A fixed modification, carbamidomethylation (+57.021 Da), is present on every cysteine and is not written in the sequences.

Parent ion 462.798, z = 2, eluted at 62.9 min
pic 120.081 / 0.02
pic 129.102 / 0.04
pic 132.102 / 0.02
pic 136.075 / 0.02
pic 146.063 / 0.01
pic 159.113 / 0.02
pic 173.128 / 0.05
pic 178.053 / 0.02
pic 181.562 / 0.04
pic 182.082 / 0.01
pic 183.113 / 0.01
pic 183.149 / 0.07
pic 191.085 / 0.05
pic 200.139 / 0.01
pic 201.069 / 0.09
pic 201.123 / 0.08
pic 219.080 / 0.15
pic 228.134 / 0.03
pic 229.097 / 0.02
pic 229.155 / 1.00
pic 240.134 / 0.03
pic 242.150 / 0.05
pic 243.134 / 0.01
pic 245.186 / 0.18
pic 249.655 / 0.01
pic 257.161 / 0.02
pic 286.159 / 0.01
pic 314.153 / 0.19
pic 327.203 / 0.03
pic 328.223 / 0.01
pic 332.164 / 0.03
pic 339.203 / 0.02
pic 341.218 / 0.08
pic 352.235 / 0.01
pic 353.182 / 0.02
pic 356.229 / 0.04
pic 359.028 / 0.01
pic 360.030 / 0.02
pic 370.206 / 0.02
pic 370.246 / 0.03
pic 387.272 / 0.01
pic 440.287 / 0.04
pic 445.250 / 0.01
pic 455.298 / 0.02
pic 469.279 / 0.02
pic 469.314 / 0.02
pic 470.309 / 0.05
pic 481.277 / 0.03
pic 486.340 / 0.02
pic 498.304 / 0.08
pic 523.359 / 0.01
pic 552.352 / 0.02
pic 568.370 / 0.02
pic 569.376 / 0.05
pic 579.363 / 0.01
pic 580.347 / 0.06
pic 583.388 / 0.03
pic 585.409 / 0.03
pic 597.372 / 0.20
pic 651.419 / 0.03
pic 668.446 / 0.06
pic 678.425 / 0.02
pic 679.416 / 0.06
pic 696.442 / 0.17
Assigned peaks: 229.155: y2+, 597.372: b5+, 696.442: b6+, 498.304: b4+, 341.218: internal LQV, 668.446: a6+, 679.416: b6-NH3+, 580.347: b5-NH3+, 242.150: internal QL, 470.309: a4+, 569.376: a5+, 440.287: internal LQVV, 481.277: b4-NH3+, 327.203: internal QVV, 240.134: b2-NH3+, 370.246: b3+, 228.134: internal QV, 257.161: b2+, 678.425: b6-H2O+, 469.279: internal QLQV, 132.102: y1+, 370.206: internal QLQ, 200.139: internal QV-CO, 579.363: b5-H2O+, 249.655: b4++, 328.223: y3+, 352.235: b3-H2O+
ID: KQLQVVPL
P(correct): 0.99
Formula: C43H77N11O11 | Bonds covered: 6 of 7 | Neutral mass: 923.581 Da

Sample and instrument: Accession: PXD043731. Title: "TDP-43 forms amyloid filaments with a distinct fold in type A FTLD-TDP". Sample source (organism): Homo sapiens. Digestion was done with chymotrypsin. Fragment spectra were generated by HCD and measured on Orbitrap Eclipse.